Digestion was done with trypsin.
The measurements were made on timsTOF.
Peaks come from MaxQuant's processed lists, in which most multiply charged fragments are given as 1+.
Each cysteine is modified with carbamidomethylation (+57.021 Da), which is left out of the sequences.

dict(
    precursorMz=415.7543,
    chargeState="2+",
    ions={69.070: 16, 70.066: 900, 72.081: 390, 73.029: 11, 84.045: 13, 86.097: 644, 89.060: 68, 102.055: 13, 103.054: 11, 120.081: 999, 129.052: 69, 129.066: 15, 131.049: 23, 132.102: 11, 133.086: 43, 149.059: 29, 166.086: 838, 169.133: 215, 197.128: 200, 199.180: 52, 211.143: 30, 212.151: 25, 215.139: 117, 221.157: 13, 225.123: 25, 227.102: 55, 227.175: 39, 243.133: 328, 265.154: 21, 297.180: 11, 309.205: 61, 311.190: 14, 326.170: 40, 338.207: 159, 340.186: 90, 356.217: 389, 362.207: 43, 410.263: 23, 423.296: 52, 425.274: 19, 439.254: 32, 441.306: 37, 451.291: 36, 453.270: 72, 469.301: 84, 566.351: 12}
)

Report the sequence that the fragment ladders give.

Precursor record: m/z 415.7543 | charge 2+ | neutral mass 829.494 Da.

y series, reading in from the C-terminus, initial value water plus a proton (19.018):
y1 166.086: +147.068 = F
y2 265.154: +99.068 = V
y3 362.207: +97.053 = P
Last y -> MH+ (whole peptide): 468.29 = a gap (residues unknown)

Start at 1.007 (a proton) and follow the b series from the N-terminus:
b2 243.133: +242.126 = a gap that could be E + L/I, or K + N
b3 356.217: +113.084 = L/I
b4 469.301: +113.084 = L/I
b5 566.351: +97.050 = P
The gap from the last b ion to the whole peptide (MH+, less water) is 246.14, which corresponds to a gap that could be F + V

What the steps support is [242.126 Da]LLPVF; they leave the rest open. Any L could be I.

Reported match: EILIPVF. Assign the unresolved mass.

242.126: EI, 242.127 by calculation
Peptide mass: 829.495 Da (calculated).

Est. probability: 0.95
Annotated peaks:
70.066: Imm-P
72.081: Imm-V
84.045: Imm-E-H2O
86.097: Imm-L/I
102.055: a1
120.081: Imm-F
166.086: y1
169.133: int. PV-CO
197.128: int. PV
199.180: int. IL-CO
211.143: int. IP
215.139: a2
225.123: b2-H2O
227.175: int. IL
243.133: b2
265.154: y2
338.207: b3-H2O
356.217: b3
362.207: y3
423.296: int. LIPV
441.306: a4
451.291: b4-H2O
469.301: b4
566.351: b5